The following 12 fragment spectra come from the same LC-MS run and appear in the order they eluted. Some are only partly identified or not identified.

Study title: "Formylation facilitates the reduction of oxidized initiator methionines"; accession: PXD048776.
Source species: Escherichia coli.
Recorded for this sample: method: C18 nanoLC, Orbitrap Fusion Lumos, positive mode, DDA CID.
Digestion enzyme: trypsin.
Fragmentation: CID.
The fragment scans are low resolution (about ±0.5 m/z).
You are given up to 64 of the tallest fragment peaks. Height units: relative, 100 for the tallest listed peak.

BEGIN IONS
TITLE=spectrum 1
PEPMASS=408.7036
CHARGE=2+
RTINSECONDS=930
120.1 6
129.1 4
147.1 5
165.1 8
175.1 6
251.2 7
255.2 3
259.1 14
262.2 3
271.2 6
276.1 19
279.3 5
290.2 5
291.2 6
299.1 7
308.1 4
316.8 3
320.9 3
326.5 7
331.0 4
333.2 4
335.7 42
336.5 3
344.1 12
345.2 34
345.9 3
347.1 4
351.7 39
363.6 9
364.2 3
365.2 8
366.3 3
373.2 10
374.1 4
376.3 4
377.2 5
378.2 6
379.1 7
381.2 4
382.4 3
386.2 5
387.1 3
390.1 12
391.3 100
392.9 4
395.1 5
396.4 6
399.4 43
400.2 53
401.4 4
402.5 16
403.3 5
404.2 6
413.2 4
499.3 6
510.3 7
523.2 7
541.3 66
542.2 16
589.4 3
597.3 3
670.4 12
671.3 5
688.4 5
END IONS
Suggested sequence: FQHAADK - 98%
Assignments: y1 = 147.1 | y2 = 262.2 | y3 = 333.2 | y4 = 404.2 | y5 = 541.3 | b2 = 276.1 | b3 = 413.2 | b6 = 670.4 | y1-18 = 129.1 | y4-18 = 386.2 | y5-18 = 523.2 | b2-17 = 259.1 | b3-18 = 395.1 | parent-18^2 = 399.4 | y5+i = 542.2 | b6+i = 671.3

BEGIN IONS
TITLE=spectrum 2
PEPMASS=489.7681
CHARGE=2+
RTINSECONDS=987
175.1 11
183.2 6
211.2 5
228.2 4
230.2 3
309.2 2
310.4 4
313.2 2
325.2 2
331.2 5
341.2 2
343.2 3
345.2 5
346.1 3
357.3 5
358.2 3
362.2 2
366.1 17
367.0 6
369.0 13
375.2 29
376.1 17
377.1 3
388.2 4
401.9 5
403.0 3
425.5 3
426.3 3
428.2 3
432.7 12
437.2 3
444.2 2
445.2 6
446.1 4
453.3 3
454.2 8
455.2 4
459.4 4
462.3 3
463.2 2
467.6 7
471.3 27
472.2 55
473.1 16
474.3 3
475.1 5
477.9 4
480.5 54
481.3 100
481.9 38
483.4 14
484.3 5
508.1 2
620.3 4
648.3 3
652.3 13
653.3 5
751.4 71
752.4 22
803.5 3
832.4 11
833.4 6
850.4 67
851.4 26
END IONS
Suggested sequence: KVVM(diox)TGPSK - 90%
Assignments: y3 = 331.2 | y4 = 388.2 | y6 = 652.3 | y7 = 751.4 | y8 = 850.4 | b2 = 228.2 | b6 = 648.3 | b8 = 832.4 | y3-18 = 313.2 | y5-18 = 471.3 | b2-17 = 211.2 | b3-18 = 309.2 | b4-18 or y5-17 = 472.2 | parent-18^2 = 480.5 | y6+i = 653.3 | y7+i = 752.4 | y8+i = 851.4

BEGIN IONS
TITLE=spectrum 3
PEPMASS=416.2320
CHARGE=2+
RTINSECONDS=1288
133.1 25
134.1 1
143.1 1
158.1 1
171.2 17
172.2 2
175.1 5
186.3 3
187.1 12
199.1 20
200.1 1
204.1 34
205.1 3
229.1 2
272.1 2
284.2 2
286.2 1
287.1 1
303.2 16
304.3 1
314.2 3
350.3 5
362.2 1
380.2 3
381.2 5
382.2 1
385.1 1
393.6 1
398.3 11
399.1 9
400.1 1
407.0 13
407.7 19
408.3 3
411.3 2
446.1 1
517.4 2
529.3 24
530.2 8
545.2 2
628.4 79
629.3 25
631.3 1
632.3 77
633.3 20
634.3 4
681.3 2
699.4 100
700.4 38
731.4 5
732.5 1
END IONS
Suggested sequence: KGTEIVAN - 98%
Assignments: y1 = 133.1 | y2 = 204.1 | y3 = 303.2 | b5 = 529.3 | b6 = 628.4 | b7 = 699.4 | b7^2 = 350.3 | y2-17 = 187.1 | b4-18 or y4-18 = 398.3 | parent-18^2 = 407.0 | b5+i = 530.2 | b7+i = 700.4

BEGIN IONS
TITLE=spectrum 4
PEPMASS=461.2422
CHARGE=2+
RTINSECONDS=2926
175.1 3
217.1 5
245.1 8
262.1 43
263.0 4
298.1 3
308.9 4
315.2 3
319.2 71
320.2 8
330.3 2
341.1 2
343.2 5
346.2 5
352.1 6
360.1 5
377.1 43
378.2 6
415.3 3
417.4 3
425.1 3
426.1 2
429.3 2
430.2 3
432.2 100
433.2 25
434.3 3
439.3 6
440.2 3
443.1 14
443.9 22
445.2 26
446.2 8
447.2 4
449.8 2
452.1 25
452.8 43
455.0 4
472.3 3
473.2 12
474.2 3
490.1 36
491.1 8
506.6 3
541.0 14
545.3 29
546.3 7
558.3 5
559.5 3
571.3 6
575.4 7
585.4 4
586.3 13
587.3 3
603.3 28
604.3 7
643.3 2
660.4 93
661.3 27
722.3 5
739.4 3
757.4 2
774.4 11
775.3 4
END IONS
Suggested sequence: FNDILGSR - 99%
Assignments: y1 = 175.1 | y3 = 319.2 | y4 = 432.2 | y5 = 545.3 | y6 = 660.4 | y7 = 774.4 | b3 = 377.1 | b4 = 490.1 | b5 = 603.3 | y4-17 = 415.3 | y7-17 = 757.4 | b3-17 = 360.1 | b4-17 = 473.2 | b5-17 = 586.3 | b2-17 or y2-17 = 245.1 | y2 or b2 = 262.1 | parent-18^2 = 452.1 | b3+i = 378.2 | y4+i = 433.2 | b4-17+i = 474.2 | b4+i = 491.1 | y5+i = 546.3 | b5-17+i = 587.3 | b5+i = 604.3 | y6+i = 661.3 | y7+i = 775.3

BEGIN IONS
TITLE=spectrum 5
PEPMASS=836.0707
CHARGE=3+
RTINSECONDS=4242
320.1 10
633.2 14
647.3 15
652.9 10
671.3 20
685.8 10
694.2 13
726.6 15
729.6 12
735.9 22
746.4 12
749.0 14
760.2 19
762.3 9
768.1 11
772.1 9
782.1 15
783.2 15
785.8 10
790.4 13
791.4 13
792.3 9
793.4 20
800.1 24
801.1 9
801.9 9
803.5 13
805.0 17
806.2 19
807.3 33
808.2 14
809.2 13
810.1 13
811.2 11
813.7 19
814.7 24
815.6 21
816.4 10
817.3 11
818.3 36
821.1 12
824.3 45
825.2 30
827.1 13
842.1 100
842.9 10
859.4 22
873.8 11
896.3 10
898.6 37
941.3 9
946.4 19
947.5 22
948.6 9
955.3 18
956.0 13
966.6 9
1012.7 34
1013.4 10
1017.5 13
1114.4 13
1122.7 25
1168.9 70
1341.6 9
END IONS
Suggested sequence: VYGYNNIPDEPVQASLIM(diox)GTHR - 80%
Assignments: y5 = 633.2 | y6 = 746.4 | y7 = 859.4 | y8 = 946.4 | y9 = 1017.5 | y12 = 1341.6 | y12^2 = 671.3 | y13^2 = 735.9 | y14^2 = 793.4 | y15^2 = 842.1 | y16^2 = 898.6 | y17^2 = 955.3 | y18^2 = 1012.7 | y20^2 = 1122.7 | b3 = 320.1 | b6-17 = 694.2 | b7-18 = 806.2 | b7-17 = 807.3 | b7 or b15^2 = 824.3 | b7-17+i = 808.2

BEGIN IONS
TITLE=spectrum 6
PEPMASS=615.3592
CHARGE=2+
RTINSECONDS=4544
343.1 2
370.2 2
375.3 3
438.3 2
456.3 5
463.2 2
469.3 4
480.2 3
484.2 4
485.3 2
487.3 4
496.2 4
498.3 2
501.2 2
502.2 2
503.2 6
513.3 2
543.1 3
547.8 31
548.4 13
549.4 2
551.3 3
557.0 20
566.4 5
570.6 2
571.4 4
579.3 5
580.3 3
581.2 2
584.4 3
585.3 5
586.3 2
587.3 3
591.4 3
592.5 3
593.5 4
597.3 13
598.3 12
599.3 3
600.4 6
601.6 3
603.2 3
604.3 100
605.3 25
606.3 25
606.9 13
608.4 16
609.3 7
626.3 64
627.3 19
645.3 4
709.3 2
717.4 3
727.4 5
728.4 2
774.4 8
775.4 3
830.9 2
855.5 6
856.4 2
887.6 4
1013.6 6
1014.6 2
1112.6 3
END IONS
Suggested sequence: LQTLGLTQGTVV - 99%
Assignments: y4 = 375.3 | y5 = 503.2 | y6 = 604.3 | y7 = 717.4 | y8 = 774.4 | y9 = 887.6 | b3 = 343.1 | b4 = 456.3 | b5 = 513.3 | b6 = 626.3 | b7 = 727.4 | b8 = 855.5 | b10 = 1013.6 | b11 = 1112.6 | y6-17 = 587.3 | b4-18 = 438.3 | b5-17 = 496.2 | b6-18 = 608.4 | b7-18 = 709.3 | y6+i = 605.3 | b6+i = 627.3 | b7+i = 728.4 | y8+i = 775.4 | b8+i = 856.4 | b10+i = 1014.6

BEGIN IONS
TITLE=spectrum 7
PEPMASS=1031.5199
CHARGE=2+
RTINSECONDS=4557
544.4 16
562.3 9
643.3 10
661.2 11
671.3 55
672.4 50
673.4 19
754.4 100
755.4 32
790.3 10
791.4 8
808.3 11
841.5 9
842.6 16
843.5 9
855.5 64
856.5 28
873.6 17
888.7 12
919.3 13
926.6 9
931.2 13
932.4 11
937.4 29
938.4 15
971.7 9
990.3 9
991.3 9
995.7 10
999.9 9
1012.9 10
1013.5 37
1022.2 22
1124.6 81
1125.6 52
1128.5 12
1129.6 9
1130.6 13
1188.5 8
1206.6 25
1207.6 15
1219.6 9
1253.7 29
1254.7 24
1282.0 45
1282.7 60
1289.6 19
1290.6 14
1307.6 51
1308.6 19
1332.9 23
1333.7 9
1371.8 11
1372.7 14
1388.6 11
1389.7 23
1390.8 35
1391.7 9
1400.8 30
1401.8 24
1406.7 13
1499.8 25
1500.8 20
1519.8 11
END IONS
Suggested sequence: EADFVVM(ox)EPTATPLQQLR at M+1 - 99%
Assignments: y4 = 544.4 | y6 = 754.4 | y7 = 855.5 | y8 = 926.6 | y10 = 1124.6 | y11 = 1253.7 | y12 = 1400.8 | y13 = 1499.8 | y15^2 = 873.6 | y16^2 = 931.2 | b5 = 562.3 | b6 = 661.2 | b7 = 808.3 | b8 = 937.4 | b11 = 1206.6 | b12 = 1307.6 | b6-18 = 643.3 | b7-18 = 790.3 | b8-18 = 919.3 | b11-18 = 1188.5 | b12-18 = 1289.6 | parent-18^2 = 1022.2 | y6+i = 755.4 | y7+i = 856.5 | b8+i = 938.4 | y10+i = 1125.6 | b11+i = 1207.6 | y11+i = 1254.7 | b12-18+i = 1290.6 | b12+i = 1308.6 | y12+i = 1401.8 | y13+i = 1500.8

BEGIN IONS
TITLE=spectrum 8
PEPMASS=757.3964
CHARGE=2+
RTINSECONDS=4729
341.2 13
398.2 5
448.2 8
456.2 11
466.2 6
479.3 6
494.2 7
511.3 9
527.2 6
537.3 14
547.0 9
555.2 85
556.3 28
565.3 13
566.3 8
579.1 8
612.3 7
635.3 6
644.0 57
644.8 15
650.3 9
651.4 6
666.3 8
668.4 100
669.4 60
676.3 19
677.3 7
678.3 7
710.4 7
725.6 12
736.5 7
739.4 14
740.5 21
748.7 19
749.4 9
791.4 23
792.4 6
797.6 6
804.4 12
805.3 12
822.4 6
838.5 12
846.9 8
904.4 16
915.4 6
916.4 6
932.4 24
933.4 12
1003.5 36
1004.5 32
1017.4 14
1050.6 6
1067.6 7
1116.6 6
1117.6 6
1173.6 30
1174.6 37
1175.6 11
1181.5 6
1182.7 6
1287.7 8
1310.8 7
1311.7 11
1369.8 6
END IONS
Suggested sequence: NLLGLAQQDLDEGK - 99%
Assignments: y4 = 448.2 | y6 = 676.3 | y7 = 804.4 | y8 = 932.4 | y9 = 1003.5 | y10 = 1116.6 | y11 = 1173.6 | y12^2 = 644.0 | b3 = 341.2 | b4 = 398.2 | b5 = 511.3 | b7 = 710.4 | b8 = 838.5 | b11 = 1181.5 | y8-17 = 915.4 | b5-17 = 494.2 | b6-17 = 565.3 | parent-18^2 = 748.7 | parent-17^2 = 749.4 | y6+i = 677.3 | y8+i = 933.4

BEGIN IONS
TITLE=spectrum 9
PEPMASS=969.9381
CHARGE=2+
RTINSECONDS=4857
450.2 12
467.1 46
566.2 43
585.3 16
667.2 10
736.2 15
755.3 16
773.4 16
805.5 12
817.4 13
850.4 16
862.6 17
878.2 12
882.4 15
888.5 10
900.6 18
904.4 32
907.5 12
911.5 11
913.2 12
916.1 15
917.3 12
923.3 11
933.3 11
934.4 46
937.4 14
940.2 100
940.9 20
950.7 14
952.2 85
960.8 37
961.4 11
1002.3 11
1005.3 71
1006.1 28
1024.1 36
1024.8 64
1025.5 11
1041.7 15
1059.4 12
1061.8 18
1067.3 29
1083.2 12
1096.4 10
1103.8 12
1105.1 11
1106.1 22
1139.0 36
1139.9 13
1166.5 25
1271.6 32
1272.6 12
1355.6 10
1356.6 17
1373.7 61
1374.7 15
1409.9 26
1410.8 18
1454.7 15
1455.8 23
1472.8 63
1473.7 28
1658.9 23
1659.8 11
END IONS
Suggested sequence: TTLAGDTLDNSNGIVWDM(ox) - 90%
Assignments: y3 = 467.1 | y4 = 566.2 | y7 = 850.4 | y8 = 937.4 | y10 = 1166.5 | b8 = 773.4 | b9 = 888.5 | b14 = 1373.7 | b15 = 1472.8 | b16 = 1658.9 | y3-17 = 450.2 | b14-18 = 1355.6 | b14-17 = 1356.6 | b15-18 = 1454.7 | b15-17 = 1455.8 | parent-18^2 = 960.8 | b14+i = 1374.7 | b15+i = 1473.7 | b16+i = 1659.8

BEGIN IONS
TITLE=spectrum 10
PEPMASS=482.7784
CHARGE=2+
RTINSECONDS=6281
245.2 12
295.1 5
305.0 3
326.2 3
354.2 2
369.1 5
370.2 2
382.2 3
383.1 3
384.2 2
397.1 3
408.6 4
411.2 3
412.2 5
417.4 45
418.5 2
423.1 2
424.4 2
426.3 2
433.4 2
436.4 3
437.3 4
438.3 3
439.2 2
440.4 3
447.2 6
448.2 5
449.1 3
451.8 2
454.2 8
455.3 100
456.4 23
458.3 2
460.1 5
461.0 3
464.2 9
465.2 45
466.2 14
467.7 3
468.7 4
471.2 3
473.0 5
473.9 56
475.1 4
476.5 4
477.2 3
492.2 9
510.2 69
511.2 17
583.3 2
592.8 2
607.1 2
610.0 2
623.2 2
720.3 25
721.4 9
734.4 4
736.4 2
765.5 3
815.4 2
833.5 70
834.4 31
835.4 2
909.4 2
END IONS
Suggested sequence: FFSQPLLL - 99%
Assignments: y2 = 245.2 | y4 = 455.3 | y5 = 583.3 | b2 = 295.1 | b3 = 382.2 | b4 = 510.2 | b6 = 720.3 | b7 = 833.5 | y4-18 = 437.3 | b4-18 = 492.2 | b7-18 = 815.4 | a3 = 354.2 | parent-18^2 = 473.9 | y4+i = 456.4 | b4+i = 511.2 | b6+i = 721.4 | b7+i = 834.4

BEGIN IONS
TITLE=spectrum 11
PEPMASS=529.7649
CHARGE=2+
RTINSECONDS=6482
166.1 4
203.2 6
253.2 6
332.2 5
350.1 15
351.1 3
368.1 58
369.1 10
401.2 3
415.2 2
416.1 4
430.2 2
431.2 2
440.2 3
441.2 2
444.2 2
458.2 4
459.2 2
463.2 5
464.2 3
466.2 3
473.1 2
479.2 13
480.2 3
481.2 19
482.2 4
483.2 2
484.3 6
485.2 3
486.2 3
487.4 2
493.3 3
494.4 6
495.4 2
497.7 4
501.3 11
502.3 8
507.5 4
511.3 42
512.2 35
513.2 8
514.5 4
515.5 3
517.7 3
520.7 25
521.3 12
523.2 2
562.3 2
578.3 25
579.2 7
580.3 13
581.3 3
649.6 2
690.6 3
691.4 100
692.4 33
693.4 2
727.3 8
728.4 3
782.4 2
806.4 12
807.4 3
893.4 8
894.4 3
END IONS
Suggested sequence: AFIM(ox)VLDSF - 99%
Assignments: y1 = 166.1 | y2 = 253.2 | y3 = 368.1 | y4 = 481.2 | y5 = 580.3 | y6 = 727.3 | b3 = 332.2 | b4 = 479.2 | b5 = 578.3 | b6 = 691.4 | b7 = 806.4 | b8 = 893.4 | y3-18 = 350.1 | y4-18 = 463.2 | y5-18 = 562.3 | parent-18^2 = 520.7 | y3+i = 369.1 | b4+i = 480.2 | y4+i = 482.2 | b5+i = 579.2 | y5+i = 581.3 | b6+i = 692.4 | y6+i = 728.4 | b7+i = 807.4 | b8+i = 894.4

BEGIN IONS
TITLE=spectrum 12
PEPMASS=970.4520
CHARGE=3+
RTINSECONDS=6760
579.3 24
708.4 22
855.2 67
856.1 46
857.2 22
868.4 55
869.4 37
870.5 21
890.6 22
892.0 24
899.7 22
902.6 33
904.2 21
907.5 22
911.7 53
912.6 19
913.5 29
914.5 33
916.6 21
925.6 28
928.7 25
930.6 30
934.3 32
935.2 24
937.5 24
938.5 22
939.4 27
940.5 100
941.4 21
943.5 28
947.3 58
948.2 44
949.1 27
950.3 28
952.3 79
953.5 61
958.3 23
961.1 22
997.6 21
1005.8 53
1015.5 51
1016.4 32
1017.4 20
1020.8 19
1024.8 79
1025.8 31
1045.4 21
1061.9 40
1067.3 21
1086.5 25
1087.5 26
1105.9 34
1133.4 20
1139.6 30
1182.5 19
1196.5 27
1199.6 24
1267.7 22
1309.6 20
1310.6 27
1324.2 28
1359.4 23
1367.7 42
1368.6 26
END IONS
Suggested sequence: EGEGYTTDETLLASQILAFC(cam)EGM(ox)LSR at M+2 - 85%
Assignments: y5 = 579.3 | y6 = 708.4 | y7 = 868.4 | y8 = 1015.5 | y9 = 1086.5 | y10 = 1199.6 | b11 = 1196.5 | b12 = 1309.6 | b16^2 = 855.2 | b17^2 = 911.7 | b18^2 = 947.3 | b19^2 = 1020.8 | y10-17 = 1182.5 | b17-18^2 = 902.6 | y7+i = 869.4 | y8+i = 1016.4